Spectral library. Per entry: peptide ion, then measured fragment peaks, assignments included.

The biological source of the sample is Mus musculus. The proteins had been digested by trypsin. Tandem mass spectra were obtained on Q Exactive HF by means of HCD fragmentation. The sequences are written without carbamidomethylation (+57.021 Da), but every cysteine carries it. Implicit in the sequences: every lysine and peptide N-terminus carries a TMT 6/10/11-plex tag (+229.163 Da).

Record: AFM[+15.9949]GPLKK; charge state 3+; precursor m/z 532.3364
120.081 ... 10 <imm F>
155.126 ... 4
156.077 ... 6
158.136 ... 3
159.133 ... 4
173.150 ... 7
175.119 ... 3
176.160 ... 5
186.153 ... 5
188.160 ... 8
213.803 ... 5
213.809 ... 4
229.167 ... 3
230.170 ... 100 <intact tag>
230.176 ... 7
248.181 ... 25
273.212 ... 26 <a1>
292.195 ... 3
301.207 ... 33 <b1>
301.243 ... 7
301.425 ... 4
328.664 ... 3
376.276 ... 26 <y1>
420.281 ... 60 <a2>
448.276 ... 17 <b2>
450.818 ... 6
471.331 ... 14
473.328 ... 6
474.295 ... 3
476.271 ... 3
499.823 ... 3
500.849 ... 13 <y5²⁺>
511.004 ... 31 <precursor-CH4SO³⁺>
527.329 ... 3
542.369 ... 8
579.416 ... 3
587.375 ... 4
588.335 ... 8 <b4-CH4SO>
615.903 ... 11
623.340 ... 5
651.422 ... 6
686.941 ... 15
687.440 ... 21
688.944 ... 23
754.467 ... 3
770.478 ... 3
786.544 ... 4
789.552 ... 3
815.498 ... 3
842.567 ... 3
843.565 ... 6
846.573 ... 4
926.607 ... 4
929.613 ... 4
943.672 ... 3 <y4>
1000.695 ... 4 <y5>
1072.678 ... 3
1073.677 ... 3
1076.680 ... 4
1147.716 ... 3
1214.747 ... 12
1216.745 ... 10
1220.765 ... 6
1222.760 ... 12
Estimated probability: 99%

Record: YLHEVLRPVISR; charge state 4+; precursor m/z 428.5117
136.076 ... 10 <imm Y>
157.108 ... 3 <y1-H2O>
158.092 ... 13 <y1-NH3>
169.134 ... 12 <int. PV-CO>
175.119 ... 27 <y1>
176.160 ... 3
183.113 ... 7 <int. IS-H2O>
185.165 ... 6 <int. VL-CO>
188.160 ... 3
190.947 ... 12
197.129 ... 16 <int. PV>
201.123 ... 22 <int. IS>
213.160 ... 3 <int. VL>
213.638 ... 10
218.868 ... 3
229.118 ... 7 <int. EV>
230.170 ... 54 <intact tag>
230.176 ... 4
239.114 ... 5 <int. HE-CO>
245.125 ... 11 <y2-NH3>
248.181 ... 3
253.166 ... 17
262.151 ... 8 <y2>
267.109 ... 7 <int. HE>
270.193 ... 3 <int. LR>
270.863 ... 7
288.874 ... 20
292.887 ... 4
301.425 ... 3
308.194 ... 4
308.900 ... 4
310.213 ... 5 <int. PVI>
322.192 ... 4 <b3²⁺>
332.881 ... 3
340.908 ... 6
350.893 ... 11
358.208 ... 3 <y3-NH3>
365.238 ... 33 <a1>
368.805 ... 5
368.903 ... 100
369.261 ... 4 <int. VLR>
375.235 ... 12 <y3>
386.713 ... 5 <b4²⁺>
386.914 ... 10
392.249 ... 4
393.233 ... 89 <b1>
420.774 ... 3 <y7²⁺>
470.309 ... 7 <y8²⁺>
474.304 ... 6 <y4>
478.323 ... 19 <a2>
480.293 ... 4
498.303 ... 4 <int. EVLR>
506.318 ... 58 <b2>
534.830 ... 6 <y9²⁺>
535.332 ... 8 <y9²⁺ 13C>
553.346 ... 4 <y5-H2O>
554.330 ... 4 <y5-NH3>
571.356 ... 39 <y5>
643.377 ... 5 <b3>
666.429 ... 4
694.424 ... 3
710.432 ... 5 <y6-NH3>
779.515 ... 4
823.515 ... 7 <y7-NH3>
Estimated probability: 99%